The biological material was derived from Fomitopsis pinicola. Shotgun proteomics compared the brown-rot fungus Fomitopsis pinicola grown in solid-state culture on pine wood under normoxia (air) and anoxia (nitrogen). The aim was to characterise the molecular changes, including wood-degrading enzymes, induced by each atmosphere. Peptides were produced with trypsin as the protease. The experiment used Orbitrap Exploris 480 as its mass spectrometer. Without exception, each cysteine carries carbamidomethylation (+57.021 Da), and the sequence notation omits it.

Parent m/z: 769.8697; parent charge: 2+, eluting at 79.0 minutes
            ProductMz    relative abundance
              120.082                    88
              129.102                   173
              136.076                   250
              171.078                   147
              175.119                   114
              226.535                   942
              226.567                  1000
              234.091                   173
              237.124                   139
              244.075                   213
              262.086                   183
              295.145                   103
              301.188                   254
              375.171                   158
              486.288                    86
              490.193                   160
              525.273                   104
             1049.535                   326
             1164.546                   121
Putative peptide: CTIDPYNLFNPGK (0.90)
Mods: only the fixed ones
Bond coverage: 4 of 12
Residues whose order the peaks leave open: C1-T2, P5-N10, P11-K13
Assigned peaks:
- y9, 1049.535
- y3, 301.188
- immonium Y, 136.076
- b2-H2O, 244.075
- b2, 262.086
- y1-H2O, 129.102
- a2, 234.091
- b4, 490.193
- b3, 375.171
- y10, 1164.546
- y9^2, 525.273
- immonium F, 120.082